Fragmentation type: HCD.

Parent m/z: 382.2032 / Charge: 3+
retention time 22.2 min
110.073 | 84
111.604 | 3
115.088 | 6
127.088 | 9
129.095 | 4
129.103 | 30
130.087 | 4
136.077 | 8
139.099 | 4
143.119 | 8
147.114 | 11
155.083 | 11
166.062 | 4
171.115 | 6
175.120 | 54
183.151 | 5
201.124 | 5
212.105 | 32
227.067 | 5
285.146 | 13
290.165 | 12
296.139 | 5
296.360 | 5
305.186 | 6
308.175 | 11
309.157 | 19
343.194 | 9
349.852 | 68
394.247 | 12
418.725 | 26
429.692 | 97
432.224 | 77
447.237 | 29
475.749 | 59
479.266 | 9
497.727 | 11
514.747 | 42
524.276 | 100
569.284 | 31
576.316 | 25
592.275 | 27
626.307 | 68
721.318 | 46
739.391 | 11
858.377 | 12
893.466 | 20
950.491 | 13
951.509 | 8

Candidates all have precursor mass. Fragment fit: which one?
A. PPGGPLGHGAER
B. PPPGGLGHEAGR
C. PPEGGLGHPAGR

Answer: A

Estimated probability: 0.99
Explained peaks:
  524.276 y11^2
  110.073 Imm-H
  432.224 y4
  349.852 y11^3
  626.307 y6
  475.749 y10^2
  175.120 y1
  212.105 internal PGG
  569.284 y5
  447.237 y9^2
  418.725 y8^2
  576.316 b7
  893.466 y9
  309.157 b4
  950.491 y10
  285.146 y5^2
  739.391 y7
  155.083 internal PG
  308.175 internal LGH
  479.266 internal PGGPLG
  127.088 internal PG-CO
  143.119 internal LG-CO
  171.115 internal LG